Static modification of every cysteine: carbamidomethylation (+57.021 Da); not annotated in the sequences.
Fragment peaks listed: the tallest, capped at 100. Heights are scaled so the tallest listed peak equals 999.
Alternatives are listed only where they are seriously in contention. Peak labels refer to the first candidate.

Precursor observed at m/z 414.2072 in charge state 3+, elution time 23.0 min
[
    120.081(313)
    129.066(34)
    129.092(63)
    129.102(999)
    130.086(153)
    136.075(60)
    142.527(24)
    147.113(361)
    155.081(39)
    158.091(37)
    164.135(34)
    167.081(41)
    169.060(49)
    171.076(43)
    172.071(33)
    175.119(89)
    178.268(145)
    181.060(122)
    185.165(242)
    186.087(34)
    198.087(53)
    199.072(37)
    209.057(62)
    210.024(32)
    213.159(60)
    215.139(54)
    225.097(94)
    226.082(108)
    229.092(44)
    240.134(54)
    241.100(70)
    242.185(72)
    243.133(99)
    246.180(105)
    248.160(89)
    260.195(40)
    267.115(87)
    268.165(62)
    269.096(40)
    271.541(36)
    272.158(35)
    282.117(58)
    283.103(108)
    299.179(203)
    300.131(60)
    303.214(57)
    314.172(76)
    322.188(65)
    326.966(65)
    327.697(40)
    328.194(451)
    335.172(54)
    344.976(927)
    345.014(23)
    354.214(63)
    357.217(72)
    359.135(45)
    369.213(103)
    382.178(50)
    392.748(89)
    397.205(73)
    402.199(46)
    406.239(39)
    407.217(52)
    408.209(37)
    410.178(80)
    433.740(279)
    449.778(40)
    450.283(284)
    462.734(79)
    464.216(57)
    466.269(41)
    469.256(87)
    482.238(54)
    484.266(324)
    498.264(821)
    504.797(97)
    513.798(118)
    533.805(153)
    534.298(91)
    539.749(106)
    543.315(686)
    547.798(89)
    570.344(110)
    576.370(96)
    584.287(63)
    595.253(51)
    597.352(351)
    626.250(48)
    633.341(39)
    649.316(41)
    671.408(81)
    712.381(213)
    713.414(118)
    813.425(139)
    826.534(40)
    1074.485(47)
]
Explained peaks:
147.113 → y1
303.214 → y2
450.283 → y3
597.352 → y4
299.179 → y4^2
712.381 → y5
813.425 → y6
407.217 → y6^2
300.131 → b3
129.102 → y1-18
130.086 → y1-17
462.734 → y7-17^2
225.097 → b2-18
226.082 → b2-17
282.117 → b3-18
283.103 → b3-17
410.178 → b4-18
626.250 → b6-18
120.081 → immonium F
First choice: QNGQTDFFRK
Match confidence: 0.99
Matched intensity: 31%
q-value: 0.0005
From protein: Tenascin-R (Tnr, Q8BYI9)
Taxon: Mus musculus

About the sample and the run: Sampled organism(s): Mus musculus. Sample conditions: material: brain; time: adult; extract: 80S ribosome (monosome) proteins. Proteins were subjected to digestion with trypsin. Spectra were recorded on Orbitrap Fusion Lumos using HCD fragmentation.